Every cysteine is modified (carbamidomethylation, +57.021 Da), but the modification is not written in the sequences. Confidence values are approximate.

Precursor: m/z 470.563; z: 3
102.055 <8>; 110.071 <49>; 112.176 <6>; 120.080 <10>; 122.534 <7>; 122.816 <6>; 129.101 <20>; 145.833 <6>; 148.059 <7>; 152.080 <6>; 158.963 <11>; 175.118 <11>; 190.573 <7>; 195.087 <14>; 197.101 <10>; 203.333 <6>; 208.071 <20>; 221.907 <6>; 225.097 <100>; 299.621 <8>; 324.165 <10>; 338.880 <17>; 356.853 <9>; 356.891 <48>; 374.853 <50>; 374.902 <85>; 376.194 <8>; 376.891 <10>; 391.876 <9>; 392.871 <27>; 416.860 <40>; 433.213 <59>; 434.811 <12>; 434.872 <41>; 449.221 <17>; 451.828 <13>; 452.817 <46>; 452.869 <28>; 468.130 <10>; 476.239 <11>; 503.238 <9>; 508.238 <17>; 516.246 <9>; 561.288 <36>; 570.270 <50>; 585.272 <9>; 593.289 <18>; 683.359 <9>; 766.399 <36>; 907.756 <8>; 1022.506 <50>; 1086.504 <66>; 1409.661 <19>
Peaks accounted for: {"y_1": 175.118, "y_4": 376.194, "y_5": 433.213, "y_6": 570.270, "y_7": 683.359, "y_10²⁺": 508.238, "y_11": 1086.504, "y_12²⁺": 593.289, "b_2": 225.097, "b_3": 324.165, "y_10-CH4SO²⁺": 476.239, "y_11-CH4SO": 1022.506, "y_12-CH4SO²⁺": 561.288, "a_2": 197.101, "precursor": 1409.661, "imm(H)": 110.071}
What it could be: {"SHVAGQM[+15.9949]LHGGGSR": "confident"}
Mods: oxidation on M7
Chemical formula: C56H92N22O19S
Calculated monoisotopic mass: 1408.6630 Da
Matched intensity: 43%
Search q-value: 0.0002
Source protein: Carnitine O-acetyltransferase (CRAT, P43155)
Position in protein: 302-315
Neutral mass: 1408.667 Da

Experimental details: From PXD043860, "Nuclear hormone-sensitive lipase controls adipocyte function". The sample was taken from Homo sapiens. Enzymatic digestion was performed using trypsin. Measured on Q Exactive. Processing: isotope clusters collapsed and converted to charge 1; other peaks left as measured.